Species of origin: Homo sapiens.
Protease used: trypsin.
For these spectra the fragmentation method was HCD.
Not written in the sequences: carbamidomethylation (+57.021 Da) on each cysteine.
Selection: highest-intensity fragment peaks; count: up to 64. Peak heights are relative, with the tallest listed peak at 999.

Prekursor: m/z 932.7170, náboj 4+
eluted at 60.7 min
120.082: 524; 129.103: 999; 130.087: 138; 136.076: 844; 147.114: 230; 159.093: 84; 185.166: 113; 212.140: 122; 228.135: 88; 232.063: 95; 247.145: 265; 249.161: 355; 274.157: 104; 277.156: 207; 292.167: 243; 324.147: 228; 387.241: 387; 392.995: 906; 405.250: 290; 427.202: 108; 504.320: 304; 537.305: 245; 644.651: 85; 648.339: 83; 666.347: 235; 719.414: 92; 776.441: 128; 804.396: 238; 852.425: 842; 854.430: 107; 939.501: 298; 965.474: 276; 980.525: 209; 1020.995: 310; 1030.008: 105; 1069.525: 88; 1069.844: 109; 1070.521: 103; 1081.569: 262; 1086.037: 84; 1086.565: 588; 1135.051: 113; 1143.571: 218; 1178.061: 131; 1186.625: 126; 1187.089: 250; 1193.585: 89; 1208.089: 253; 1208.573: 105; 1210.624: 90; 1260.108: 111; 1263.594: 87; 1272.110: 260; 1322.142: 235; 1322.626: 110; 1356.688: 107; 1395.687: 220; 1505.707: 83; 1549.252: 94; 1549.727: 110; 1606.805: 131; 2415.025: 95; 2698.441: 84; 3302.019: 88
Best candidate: KYIVQSGYFVEENLQHWSYFQTKWENYLK
Certainty: confident
Elemental formula: C178H247N41O48
Theoretical neutral mass: 3726.8147 Da
Error: +6.5 ppm
Share of listed intensity explained: 70%
Bonds covered: 19 of 28
Protein match: ADP-ribosylhydrolase ARH1 (ADPRH, P54922)
Protein positions: 204-232
Organism: Homo sapiens
Residues whose order the peaks leave open: K1-Y2, Q5-S6, E11-N13, L14-Q15, H16-W17, S18-Y19, N26-L28
Peak assignments:
147.11 → y1 +K
537.31 → y4 +NYL
666.35 → y5 +E
852.43 → y6 +W
980.53 → y7 +K
1081.57 → y8 +T
1356.69 → y10 +FQ
1606.81 → y12 +SY
965.47 → y14^2 +HW
1086.04 → y16^2 +LQ
1272.11 → y19^2 +EEN
292.17 → b2 +KY
405.25 → b3 +I
504.32 → b4 +V
719.41 → b6 +QS
776.44 → b7 +G
939.50 → b8 +Y
1086.57 → b9 +F
1260.11 → b20^2
129.10 → y1-H2O
130.09 → y1-NH3
648.34 → y5-H2O
1021.00 → y15-NH3^2
1263.59 → y19-NH3^2
274.16 → b2-H2O
387.24 → b3-H2O
1069.53 → b9-NH3
1178.06 → b19-NH3^2
228.14 → internal VQ
247.15 → internal FV
249.16 → internal YI-CO
277.16 → internal YI
324.15 → internal HW
120.08 → F immonium
136.08 → Y immonium
159.09 → W immonium
1070.52 → b9-NH3 isotope